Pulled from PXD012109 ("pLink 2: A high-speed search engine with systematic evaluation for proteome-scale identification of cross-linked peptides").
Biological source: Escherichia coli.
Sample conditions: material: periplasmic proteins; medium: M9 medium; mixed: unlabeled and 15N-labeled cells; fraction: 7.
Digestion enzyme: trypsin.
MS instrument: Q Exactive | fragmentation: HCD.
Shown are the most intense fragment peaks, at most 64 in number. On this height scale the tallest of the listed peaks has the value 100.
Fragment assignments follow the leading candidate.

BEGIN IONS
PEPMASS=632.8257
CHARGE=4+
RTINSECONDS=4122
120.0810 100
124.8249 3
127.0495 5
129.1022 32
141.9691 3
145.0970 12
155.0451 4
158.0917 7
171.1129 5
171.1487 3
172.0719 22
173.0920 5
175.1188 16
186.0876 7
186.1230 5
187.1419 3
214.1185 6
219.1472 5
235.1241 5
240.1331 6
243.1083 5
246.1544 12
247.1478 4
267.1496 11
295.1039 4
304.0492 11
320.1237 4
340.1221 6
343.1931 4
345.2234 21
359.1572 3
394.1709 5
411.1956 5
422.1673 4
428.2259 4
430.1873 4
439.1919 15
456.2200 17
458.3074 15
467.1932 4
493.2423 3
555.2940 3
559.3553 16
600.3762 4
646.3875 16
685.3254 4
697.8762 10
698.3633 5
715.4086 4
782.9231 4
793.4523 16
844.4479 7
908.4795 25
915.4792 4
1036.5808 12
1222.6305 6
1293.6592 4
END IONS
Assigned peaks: 120.0810 is immonium F; 145.0970 is internal TA-CO; 155.0451 is b2-NH3; 158.0917 is y1-NH3; 171.1129 is internal GI; 172.0719 is b2; 173.0920 is internal TA; 175.1188 is y1; 186.0876 is internal NA; 186.1230 is internal NV-CO; 214.1185 is internal NV; 243.1083 is b3; 246.1544 is y2; 320.1237 is internal FDG; 340.1221 is b4-NH3; 345.2234 is y3; 359.1572 is internal TAGE; 428.2259 is a5; 439.1919 is b5-NH3; 456.2200 is b5; 458.3074 is y4; 467.1932 is internal FFDG; 555.2940 is b6; 559.3553 is y5; 646.3875 is y6; 685.3254 is b7-NH3; 697.8762 is y13^2+; 782.9231 is y15^2+; 793.4523 is y7; 908.4795 is y8; 1036.5808 is y9; 1222.6305 is y11; 1293.6592 is y12
Putative IDs:
1. GNANVVFFDGITAGEKDFSTLVAR - confident
Elemental formula: C113H174N30O36 | Mass error: +1.2 ppm | Backbone bonds with an ion: 17 of 23 | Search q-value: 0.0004